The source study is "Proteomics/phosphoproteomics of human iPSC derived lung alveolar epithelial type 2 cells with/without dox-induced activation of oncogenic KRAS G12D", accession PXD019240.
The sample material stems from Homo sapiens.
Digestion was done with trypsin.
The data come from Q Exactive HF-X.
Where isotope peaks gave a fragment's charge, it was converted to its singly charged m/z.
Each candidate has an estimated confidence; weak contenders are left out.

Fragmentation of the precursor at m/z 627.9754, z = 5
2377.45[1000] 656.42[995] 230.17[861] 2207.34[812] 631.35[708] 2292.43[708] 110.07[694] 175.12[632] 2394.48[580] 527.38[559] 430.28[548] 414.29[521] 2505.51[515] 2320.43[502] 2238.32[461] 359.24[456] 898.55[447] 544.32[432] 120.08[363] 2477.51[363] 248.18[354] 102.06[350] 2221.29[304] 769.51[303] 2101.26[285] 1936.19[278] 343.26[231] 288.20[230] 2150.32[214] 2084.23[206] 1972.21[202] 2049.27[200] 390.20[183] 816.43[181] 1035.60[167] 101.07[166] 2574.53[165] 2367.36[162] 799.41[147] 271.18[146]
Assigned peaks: 2377.45 -> b16, 656.42 -> b4, 230.17 -> tag ion, 2207.34 -> b14, 631.35 -> y6, 2292.43 -> a15, 110.07 -> imm. H, 175.12 -> y1, 527.38 -> b3, 430.28 -> y4, 414.29 -> b2, 2505.51 -> b17, 2320.43 -> b15, 2238.32 -> y17, 359.24 -> y3, 898.55 -> b6, 544.32 -> y5, 2477.51 -> a17, 102.06 -> imm. E, 2221.29 -> y17-17, 769.51 -> b5, 2101.26 -> y16, 1936.19 -> b11, 343.26 -> b1, 288.20 -> y2, 2150.32 -> b13, 2084.23 -> y16-17, 1972.21 -> y15, 2049.27 -> b12, 816.43 -> y8, 1035.60 -> b7, 101.07 -> imm. Q, 2574.53 -> b18-18, 2367.36 -> y18, 799.41 -> y8-17, 271.18 -> y2-17
Best candidate: [TMT6plex]-LALELEHEK[TMT6plex]GK[TMT6plex]LTGLGQSNAALR (firm)
PTMs: a TMT 6/10/11-plex tag on the N-terminus, a TMT 6/10/11-plex tag on K9 and a TMT 6/10/11-plex tag on K11
Matched intensity: 91%
Backbone bonds with an ion: 20 of 22
Source protein: Golgin subfamily A member 3 (GOLGA3, Q08378)
Species: Homo sapiens